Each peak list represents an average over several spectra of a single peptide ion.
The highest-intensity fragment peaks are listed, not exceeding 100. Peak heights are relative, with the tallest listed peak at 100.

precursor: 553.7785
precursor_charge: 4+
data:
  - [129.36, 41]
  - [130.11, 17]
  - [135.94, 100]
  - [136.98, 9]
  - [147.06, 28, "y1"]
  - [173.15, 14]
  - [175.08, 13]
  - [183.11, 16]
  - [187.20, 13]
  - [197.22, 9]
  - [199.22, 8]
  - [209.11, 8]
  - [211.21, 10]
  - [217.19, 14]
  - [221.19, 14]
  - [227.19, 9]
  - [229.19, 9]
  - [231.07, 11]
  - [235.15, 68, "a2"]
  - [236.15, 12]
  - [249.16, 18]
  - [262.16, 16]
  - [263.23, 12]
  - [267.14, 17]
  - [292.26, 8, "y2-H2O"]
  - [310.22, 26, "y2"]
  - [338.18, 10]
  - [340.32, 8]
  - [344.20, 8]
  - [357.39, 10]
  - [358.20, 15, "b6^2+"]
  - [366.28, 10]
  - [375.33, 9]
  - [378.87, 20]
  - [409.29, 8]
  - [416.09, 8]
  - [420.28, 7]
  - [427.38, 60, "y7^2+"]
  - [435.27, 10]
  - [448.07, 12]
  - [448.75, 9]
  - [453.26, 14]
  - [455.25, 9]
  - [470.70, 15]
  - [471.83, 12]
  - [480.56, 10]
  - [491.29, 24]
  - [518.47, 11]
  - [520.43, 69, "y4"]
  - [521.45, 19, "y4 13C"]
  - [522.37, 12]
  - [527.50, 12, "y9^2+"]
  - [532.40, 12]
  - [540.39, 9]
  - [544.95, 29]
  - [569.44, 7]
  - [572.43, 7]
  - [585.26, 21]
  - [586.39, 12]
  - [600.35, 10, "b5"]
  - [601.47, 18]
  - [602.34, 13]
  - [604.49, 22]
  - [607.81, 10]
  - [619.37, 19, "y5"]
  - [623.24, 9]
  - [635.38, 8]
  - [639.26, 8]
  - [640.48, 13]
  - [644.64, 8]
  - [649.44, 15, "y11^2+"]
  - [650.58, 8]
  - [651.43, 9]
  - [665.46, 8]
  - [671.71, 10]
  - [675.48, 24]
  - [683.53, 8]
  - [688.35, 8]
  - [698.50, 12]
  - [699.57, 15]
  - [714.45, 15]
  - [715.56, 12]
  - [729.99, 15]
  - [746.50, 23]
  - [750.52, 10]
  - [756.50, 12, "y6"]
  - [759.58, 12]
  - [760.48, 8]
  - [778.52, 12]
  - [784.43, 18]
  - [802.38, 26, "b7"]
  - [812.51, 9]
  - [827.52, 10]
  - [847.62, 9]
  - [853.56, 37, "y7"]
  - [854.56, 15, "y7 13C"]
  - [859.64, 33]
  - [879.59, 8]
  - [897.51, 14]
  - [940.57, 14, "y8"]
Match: YVEHAN[Deamidated]SIEDLSPHVPLYK 99%
Calculated monoisotopic mass: 2211.0848 Da | Explained intensity: 28% | Backbone bonds with an ion: 12 of 18 | Residues the ladder does not order: Y1-A5, E9-D10, P16-L17

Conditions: In terms of species, the sample is from Zea mays. The data were collected using HCD fragmentation. Fragments were measured at unit resolution, so match them within 0.5 m/z.